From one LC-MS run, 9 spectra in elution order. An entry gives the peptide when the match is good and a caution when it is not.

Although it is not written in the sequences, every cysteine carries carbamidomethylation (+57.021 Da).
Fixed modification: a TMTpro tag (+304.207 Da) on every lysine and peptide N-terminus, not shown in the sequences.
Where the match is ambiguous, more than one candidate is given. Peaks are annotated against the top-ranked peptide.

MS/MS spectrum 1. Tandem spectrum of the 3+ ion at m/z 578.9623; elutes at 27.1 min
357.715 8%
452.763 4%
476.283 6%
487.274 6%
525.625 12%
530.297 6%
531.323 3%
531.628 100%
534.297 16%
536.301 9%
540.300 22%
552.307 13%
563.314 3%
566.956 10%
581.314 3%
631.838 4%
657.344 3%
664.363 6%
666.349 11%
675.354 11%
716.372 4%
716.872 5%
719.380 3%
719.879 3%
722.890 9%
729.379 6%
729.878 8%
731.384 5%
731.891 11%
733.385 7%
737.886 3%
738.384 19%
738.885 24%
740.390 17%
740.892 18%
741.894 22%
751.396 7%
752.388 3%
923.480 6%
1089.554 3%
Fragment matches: 476.283: y4, 563.314: y5 +S, 664.363: y6 +T, 751.396: y7 +S, 923.480: y9 +TA, 733.385: y7-H2O, 1089.554: y11-H3PO4, 531.323: b2-NH3, 357.715: b4-H3PO4^2+, 487.274: b7-H3PO4^2+, 581.314: b9-H3PO4^2+, 631.838: b10-H3PO4^2+, 675.354: b11-H3PO4^2+, 731.891: b12-H3PO4^2+
Candidates:
1. RSPS(ph)TASTSTSLR, 80%
2. RS(ph)PSTASTSTSLR, 15%
Protein: Plasmodium RESA N-terminal domain-containing protein (PF3D7_0401800, Q8I207); Neutral mass: 1733.865 Da

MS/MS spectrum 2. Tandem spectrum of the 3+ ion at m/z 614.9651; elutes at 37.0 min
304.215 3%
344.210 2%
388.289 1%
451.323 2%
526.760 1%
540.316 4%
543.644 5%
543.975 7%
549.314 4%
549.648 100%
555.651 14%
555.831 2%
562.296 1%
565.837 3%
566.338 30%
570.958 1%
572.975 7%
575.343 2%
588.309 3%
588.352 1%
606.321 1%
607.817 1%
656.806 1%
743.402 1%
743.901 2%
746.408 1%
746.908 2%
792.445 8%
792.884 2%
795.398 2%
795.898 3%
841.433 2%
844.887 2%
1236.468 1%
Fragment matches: 451.323: y1 +K, 304.215: y2^2+ +R, 526.760: y5^2+ +SY(ph)D, 1236.468: b6
Candidates:
1. Y(ph)RSSY(ph)DRK, 35%
2. Y(ph)RSS(ph)YDRK, 20%
3. YRS(ph)SY(ph)DRK, 15%
4. YRS(ph)S(ph)YDRK, 5%
5. other, 25%
Neutral mass: 1841.873 Da

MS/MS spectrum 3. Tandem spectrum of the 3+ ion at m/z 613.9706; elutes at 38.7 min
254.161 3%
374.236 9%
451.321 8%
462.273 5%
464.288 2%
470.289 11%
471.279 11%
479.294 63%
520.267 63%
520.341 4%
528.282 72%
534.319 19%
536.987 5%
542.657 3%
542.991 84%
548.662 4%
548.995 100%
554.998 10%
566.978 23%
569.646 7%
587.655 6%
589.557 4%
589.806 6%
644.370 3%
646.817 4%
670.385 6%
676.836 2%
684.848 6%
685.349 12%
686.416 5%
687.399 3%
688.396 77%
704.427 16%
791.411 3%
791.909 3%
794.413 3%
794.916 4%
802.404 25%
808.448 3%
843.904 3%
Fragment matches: 451.321: y1 +K, 808.448: y4 +NNE, 684.848: y8^2+, 791.411: y4-NH3
Candidates:
1. S(ph)PHYYNNEK, 40%
2. SPHYY(ph)NNEK, 25%
3. SPHY(ph)YNNEK, 25%
Protein: DNA helicase, putative (PF3D7_1357500, Q8IDD0); Neutral mass: 1838.890 Da

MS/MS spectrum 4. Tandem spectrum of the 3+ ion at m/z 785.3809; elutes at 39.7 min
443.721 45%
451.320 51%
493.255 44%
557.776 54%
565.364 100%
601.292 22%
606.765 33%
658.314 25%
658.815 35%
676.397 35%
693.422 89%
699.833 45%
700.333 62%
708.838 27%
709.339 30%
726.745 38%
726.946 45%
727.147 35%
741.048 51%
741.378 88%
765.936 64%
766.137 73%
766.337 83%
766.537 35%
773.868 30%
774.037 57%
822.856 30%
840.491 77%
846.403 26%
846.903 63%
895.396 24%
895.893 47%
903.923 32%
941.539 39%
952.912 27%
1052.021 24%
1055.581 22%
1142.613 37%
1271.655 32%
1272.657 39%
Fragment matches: 451.320: y1 +K, 565.364: y2 +N, 693.422: y3 +Q, 840.491: y4 +F, 941.539: y5 +T, 1055.581: y6 +N, 1142.613: y7 +S, 1271.655: y8 +E, 606.765: b8^2+, 895.396: b13^2+, 676.397: y3-NH3, 443.721: b6-H3PO4^2+, 493.255: b7-H3PO4^2+, 557.776: b8-H3PO4^2+, 601.292: b9-H3PO4^2+, 658.314: b10-H3PO4^2+, 708.838: b11-H3PO4^2+, 846.403: b13-H3PO4^2+, 658.815: b10-H3PO4^2+ M+1, 709.339: b11-H3PO4^2+ M+1, 895.893: b13^2+ M+1, 1272.657: y8 M+1
Candidates:
1. SSSNS(ph)HVESNTFQNK, 45%
2. S(ph)SSNSHVESNTFQNK, 30%
3. SSS(ph)NSHVESNTFQNK, 10%
4. SS(ph)SNSHVESNTFQNK, 10%
Protein: Uncharacterized protein (PF3D7_1353100, Q8IDG9); Neutral mass: 2353.121 Da

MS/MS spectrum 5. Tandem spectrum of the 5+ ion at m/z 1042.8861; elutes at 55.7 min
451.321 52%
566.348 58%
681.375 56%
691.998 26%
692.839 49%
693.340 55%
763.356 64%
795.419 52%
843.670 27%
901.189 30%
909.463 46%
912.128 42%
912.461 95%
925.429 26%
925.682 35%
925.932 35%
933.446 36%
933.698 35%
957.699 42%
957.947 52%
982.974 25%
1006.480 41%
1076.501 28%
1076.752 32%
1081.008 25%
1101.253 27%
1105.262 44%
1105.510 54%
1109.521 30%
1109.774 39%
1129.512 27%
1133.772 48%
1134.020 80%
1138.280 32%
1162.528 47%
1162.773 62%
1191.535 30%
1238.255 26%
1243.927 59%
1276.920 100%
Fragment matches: 451.321: y1 +K, 566.348: y2 +D, 681.375: y3 +D, 795.419: y4 +N, 909.463: y5 +N, 692.839: y9^2+, 763.356: b4, 691.998: b13^3+, 912.128: b16^3+ +NNK, 1006.480: y6-NH3, 693.340: y9^2+ M+1, 912.461: b16^3+ M+1
Candidates:
1. DNNDGKNPEHNDDNNKPNDNLT(ph)NDEPTYNNNDDK, 70%
2. DNNDGKNPEHNDDNNKPNDNLTNDEPT(ph)YNNNDDK, 15%
Protein: 26S proteasome regulatory subunit RPN2, putative (PF3D7_1466300, Q8IKH3); Neutral mass: 5209.394 Da

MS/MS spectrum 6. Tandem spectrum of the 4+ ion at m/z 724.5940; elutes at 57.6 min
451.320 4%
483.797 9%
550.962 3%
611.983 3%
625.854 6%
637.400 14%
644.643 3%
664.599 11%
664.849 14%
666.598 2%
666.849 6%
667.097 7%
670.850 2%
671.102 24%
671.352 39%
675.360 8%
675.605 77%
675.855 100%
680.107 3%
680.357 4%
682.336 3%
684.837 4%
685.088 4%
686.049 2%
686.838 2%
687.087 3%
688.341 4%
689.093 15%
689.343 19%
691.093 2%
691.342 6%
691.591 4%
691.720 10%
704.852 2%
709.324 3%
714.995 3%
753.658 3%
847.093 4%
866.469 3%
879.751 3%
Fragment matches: 451.320: y1 +K, 637.400: y2 +W, 866.469: y4 +ND, 483.797: b3^2+ +KND, 753.658: b13^3+, 625.854: b6-H3PO4^2+
Candidates:
1. KNDNTS(ph)ERDNS(ph)NDWK, 70%
2. KNDNT(ph)SERDNS(ph)NDWK, 20%
3. other, 10%
Protein: Serine/arginine-rich splicing factor 12 (PF3D7_0503300, Q8I468); Neutral mass: 2894.347 Da

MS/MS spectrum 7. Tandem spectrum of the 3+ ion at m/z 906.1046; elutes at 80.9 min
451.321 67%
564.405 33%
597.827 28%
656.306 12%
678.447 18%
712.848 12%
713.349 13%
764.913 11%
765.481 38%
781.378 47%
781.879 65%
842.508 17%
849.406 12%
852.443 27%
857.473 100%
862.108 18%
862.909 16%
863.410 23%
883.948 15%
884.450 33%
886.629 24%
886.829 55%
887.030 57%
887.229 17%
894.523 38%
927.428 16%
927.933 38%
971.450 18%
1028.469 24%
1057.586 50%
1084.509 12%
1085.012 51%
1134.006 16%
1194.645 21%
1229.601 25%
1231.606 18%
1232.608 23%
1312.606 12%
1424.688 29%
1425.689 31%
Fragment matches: 451.321: y1 +K, 564.405: y2 +I, 678.447: y3 +N, 765.481: y4 +S, 894.523: y5 +E, 1057.586: y6 +Y, 1194.645: y7 +H, 597.827: y7^2+, 883.948: y12^2+, 852.443: b5-H3PO4, 1424.688: b10-H3PO4, 781.378: b11-H3PO4^2+, 862.909: b12-H3PO4^2+, 927.428: b13-H3PO4^2+, 1084.509: b16-H3PO4^2+, 781.879: b11-H3PO4^2+ M+1, 863.410: b12-H3PO4^2+ M+1, 1425.689: b10-H3PO4 M+1
Candidates:
1. SYIS(ph)DSEENIHYESNIK, 50%
2. S(ph)YISDSEENIHYESNIK, 45%
Protein: Basal complex protein BCP1 (PF3D7_1436200, Q8ILA2); Neutral mass: 2715.292 Da

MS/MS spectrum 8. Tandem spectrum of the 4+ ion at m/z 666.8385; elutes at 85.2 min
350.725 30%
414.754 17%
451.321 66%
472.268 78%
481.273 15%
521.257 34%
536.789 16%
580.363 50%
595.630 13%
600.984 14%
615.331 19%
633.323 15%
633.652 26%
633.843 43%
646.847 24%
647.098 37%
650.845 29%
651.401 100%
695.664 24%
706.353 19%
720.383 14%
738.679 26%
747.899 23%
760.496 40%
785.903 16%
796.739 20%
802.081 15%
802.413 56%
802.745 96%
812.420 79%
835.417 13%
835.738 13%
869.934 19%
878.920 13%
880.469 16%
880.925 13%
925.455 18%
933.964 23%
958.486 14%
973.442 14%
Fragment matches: 451.321: y1 +K, 580.363: y2 +E, 651.401: y3 +A, 880.469: y5 +ND, 633.843: y8^2+ +RMV, 747.899: y10^2+ +ID, 812.420: y11^2+ +E, 869.934: y12^2+ +D, 933.964: y13^2+ +Q, 521.257: b6^2+, 595.630: b12^3+, 695.664: b15^3+ +NDA, 738.679: b16^3+ +E, 925.455: y13-NH3^2+, 350.725: b4-H3PO4^2+, 414.754: b5-H3PO4^2+, 472.268: b6-H3PO4^2+, 536.789: b7-H3PO4^2+, 650.845: b9-H3PO4^2+, 958.486: b14-H3PO4^2+
Candidates:
1. GRLS(ph)QDEIDRMVNDAEK, 99%
Neutral mass: 2663.325 Da; Order not fixed by the main ion series: G1-S4, I8-D9, R10-V12, N13-D14

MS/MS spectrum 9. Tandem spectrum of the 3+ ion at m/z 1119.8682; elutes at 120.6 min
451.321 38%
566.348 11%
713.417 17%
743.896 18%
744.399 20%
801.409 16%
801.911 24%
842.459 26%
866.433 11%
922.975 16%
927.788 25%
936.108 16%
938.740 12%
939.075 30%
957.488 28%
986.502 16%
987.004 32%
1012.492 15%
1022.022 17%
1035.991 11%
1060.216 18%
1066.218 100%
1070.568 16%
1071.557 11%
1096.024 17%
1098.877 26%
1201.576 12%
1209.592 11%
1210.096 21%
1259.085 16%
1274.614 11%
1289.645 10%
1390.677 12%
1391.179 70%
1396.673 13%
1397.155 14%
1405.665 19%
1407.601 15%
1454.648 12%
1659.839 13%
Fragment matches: 451.321: y1 +K, 566.348: y2 +D, 713.417: y3 +F, 842.459: y4 +E, 957.488: y5 +D, 1070.568: y6 +I, 1035.991: y15-H3PO4^2+, 743.896: b11-H3PO4^2+, 801.409: b12-H3PO4^2+, 986.502: b15-H3PO4^2+, 1022.022: b16-H3PO4^2+, 1209.592: b19-H3PO4^2+, 744.399: b11-H3PO4^2+ M+1, 801.911: b12-H3PO4^2+ M+1, 987.004: b15-H3PO4^2+ M+1, 1210.096: b19-H3PO4^2+ M+1
Candidates:
1. VSRELGENLS(ph)DDELQAM(ox)IDEFDK, 85%
2. VS(ph)RELGENLSDDELQAM(ox)IDEFDK, 5%
Neutral mass: 3356.583 Da; Order not fixed by the main ion series: V1-M17

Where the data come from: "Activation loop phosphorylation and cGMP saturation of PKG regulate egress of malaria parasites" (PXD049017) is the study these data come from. Sampled organism(s): Plasmodium falciparum 3D7. Conditions of this sample: strain: 3D7; material: schizonts; treatment: compound 2 for 2 h then washout for 15 min; extract: phosphopeptides (SMOAC TiO2 and Fe-NTA), high pH reversed-phase fraction; tmt mix: PKG-GFP control, pkg T695A and pkg T695E lines (rapamycin treated), 3 biological x 2 technical replicates; fraction: 4. Peptides were generated by digestion with trypsin. Tandem mass spectra were obtained on Orbitrap Eclipse by means of CID fragmentation.